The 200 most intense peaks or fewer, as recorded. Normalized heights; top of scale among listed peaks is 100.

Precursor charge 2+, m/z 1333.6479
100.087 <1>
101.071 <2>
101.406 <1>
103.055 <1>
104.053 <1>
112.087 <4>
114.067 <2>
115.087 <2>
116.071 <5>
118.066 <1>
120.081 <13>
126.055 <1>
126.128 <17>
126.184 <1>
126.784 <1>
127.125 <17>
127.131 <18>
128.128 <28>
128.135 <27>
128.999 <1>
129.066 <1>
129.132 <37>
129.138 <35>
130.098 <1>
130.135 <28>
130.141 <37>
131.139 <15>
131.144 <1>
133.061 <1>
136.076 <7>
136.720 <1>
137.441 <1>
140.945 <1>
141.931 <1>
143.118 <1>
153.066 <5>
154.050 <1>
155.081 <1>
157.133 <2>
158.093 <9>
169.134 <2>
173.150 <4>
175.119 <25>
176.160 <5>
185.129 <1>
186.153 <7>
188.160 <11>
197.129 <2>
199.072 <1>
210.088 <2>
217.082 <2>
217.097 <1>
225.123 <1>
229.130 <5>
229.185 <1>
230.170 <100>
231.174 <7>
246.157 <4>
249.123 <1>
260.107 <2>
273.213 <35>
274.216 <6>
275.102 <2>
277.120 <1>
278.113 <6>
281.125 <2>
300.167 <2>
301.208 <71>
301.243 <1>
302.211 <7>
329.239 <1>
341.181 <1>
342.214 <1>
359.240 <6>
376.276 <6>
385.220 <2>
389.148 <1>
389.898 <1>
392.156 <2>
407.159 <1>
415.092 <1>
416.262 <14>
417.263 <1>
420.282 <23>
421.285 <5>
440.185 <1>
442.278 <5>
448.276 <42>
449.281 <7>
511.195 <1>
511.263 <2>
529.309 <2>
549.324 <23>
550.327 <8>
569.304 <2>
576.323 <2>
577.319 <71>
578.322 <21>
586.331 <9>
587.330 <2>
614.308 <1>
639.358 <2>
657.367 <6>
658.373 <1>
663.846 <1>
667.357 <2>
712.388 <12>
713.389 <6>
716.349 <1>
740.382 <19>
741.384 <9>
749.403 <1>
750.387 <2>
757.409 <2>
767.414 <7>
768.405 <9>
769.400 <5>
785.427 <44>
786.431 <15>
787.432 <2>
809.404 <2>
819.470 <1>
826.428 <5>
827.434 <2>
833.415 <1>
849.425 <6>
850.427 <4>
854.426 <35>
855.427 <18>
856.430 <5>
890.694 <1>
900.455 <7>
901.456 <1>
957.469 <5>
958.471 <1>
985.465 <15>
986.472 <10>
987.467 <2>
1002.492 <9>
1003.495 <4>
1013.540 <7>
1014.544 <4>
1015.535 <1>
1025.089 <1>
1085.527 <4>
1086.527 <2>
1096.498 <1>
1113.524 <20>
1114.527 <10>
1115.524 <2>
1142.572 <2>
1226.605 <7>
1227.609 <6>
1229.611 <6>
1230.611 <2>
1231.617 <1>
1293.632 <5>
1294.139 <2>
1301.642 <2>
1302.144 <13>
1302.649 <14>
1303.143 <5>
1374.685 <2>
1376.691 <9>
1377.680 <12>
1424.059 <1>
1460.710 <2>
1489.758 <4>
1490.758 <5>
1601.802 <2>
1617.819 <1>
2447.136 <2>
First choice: (+229.16)-AFEYNMQIFSELDQAGSM(+15.99)LAR
Confidence: firm, 99%
Formula: C114[13C]4H181N28[15N]O37S2
Explained intensity: 83%
Bonds covered: 13 of 20
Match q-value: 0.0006
Protein match: Heme oxygenase 2 (Hmox2, O70252)
Organism: Mus musculus
Residues whose order the peaks leave open: F9-S10, E11-D13, Q14-M18
Fragment matches:
175.119	y1 +R
246.157	y2 +A
359.240	y3 +L
849.425	y8
301.208	b1 +(+229.16)-A
448.276	b2 +F
577.319	b3 +E
740.382	b4 +Y
854.426	b5 +N
985.465	b6 +M
1113.524	b7 +Q
1226.605	b8 +I
1460.710	b10 +FS
158.093	y1-NH3
229.130	y2-NH3
342.214	y3-NH3
442.278	y4-CH4SO
529.309	y5-CH4SO
586.331	y6-CH4SO
657.367	y7-CH4SO
785.427	y8-CH4SO
900.455	y9-CH4SO
1013.540	y10-CH4SO
1229.611	y12-CH4SO
1489.758	y14-CH4SO
1617.819	y15-CH4SO
1096.498	b7-NH3
273.213	a1
420.282	a2
549.324	a3
712.388	a4
826.428	a5
957.469	a6
1085.527	a7
1301.642	precursor-CH4SO²⁺
129.066	AG internal
157.133	LA-CO internal
185.129	LA internal
199.072	SE-H2O internal
217.082	SE internal
249.123	FE-CO internal
260.107	MQ internal
277.120	FE internal
278.113	YN internal
389.148	EYN-H2O internal
407.159	EYN internal
440.185	FEY internal
101.071	Imm-Q
104.053	Imm-M
112.087	Imm-R-NH3
120.081	Imm-F
136.076	Imm-Y
230.170	intact tag
126.128	tag reporter
127.125	tag reporter
127.131	tag reporter
128.128	tag reporter
128.135	tag reporter
129.132	tag reporter
129.138	tag reporter
130.135	tag reporter
130.141	tag reporter
131.139	tag reporter
131.144	tag reporter
231.174	intact tag iso1
274.216	a1 iso1
302.211	b1 iso1
421.285	a2 iso1
449.281	b2 iso1
550.327	a3 iso1
578.322	b3 iso1
587.330	y6-CH4SO iso1
658.373	y7-CH4SO iso1
713.389	a4 iso1
741.384	b4 iso1
786.431	y8-CH4SO iso1
787.432	y8-CH4SO iso2
827.434	a5 iso1
850.427	y8 iso1
855.427	b5 iso1
856.430	b5 iso2
901.456	y9-CH4SO iso1
958.471	a6 iso1
986.472	b6 iso1
987.467	b6 iso2
1014.544	y10-CH4SO iso1
1086.527	a7 iso1
1114.527	b7 iso1
1115.524	b7 iso2
1227.609	b8 iso1
1230.611	y12-CH4SO iso1
1231.617	y12-CH4SO iso2
1490.758	y14-CH4SO iso1

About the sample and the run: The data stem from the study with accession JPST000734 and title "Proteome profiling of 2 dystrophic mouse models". Sample from Mus musculus. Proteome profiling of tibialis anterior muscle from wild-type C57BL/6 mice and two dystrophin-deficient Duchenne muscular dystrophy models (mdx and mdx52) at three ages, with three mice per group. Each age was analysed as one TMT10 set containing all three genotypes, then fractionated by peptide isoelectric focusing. Experimental condition: strain: C57BL/6 background; material: tibialis anterior muscle; health: mixed: healthy and Duchenne muscular dystrophy models; multiplexed genotypes: wild type, mdx, mdx52 (3 mice each); fraction: IEF fraction 24. Peptides were produced with trypsin as the protease. Tandem mass spectra were obtained on Q Exactive by means of HCD fragmentation.